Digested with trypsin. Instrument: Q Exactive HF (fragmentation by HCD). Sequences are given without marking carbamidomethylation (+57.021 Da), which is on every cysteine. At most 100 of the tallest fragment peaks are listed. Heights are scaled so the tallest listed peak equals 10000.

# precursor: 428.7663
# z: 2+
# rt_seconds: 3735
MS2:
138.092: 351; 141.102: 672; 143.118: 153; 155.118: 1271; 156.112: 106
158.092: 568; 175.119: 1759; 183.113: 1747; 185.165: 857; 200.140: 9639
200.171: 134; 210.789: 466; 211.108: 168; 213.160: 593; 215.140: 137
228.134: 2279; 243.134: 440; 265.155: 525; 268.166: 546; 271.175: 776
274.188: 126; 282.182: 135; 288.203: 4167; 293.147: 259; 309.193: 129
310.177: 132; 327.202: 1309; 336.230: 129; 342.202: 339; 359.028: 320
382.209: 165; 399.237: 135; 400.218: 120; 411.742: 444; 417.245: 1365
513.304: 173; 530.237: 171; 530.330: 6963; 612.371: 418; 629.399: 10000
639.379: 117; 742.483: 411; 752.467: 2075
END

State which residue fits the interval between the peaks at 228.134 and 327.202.
The two peaks differ by 99.068; this matches valine (V), residue mass 99.068.

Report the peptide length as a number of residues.
It has 7 residues.

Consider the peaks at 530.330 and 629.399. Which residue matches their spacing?
Here the gap is 99.069, a match for valine (V) with its residue mass of 99.068.

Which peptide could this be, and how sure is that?
NLVLELR
Confidence in the match: secure
Not ruled out: none

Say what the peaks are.
629.399  y5+
200.140  a2+
530.330  y4+
288.203  y2+
228.134  b2+
175.119  y1+
417.245  y3+
327.202  b3+
185.165  internal-LV-CO
271.175  y2-NH3+
213.160  internal-LV
158.092  y1-NH3+
243.134  internal-LE
612.371  y5-NH3+
742.483  y6+
342.202  internal-VLE
513.304  y4-NH3+
211.108  b2-NH3+
215.140  internal-LE-CO
399.237  y3-H2O+
310.177  b3-NH3+
309.193  b3-H2O+
400.218  y3-NH3+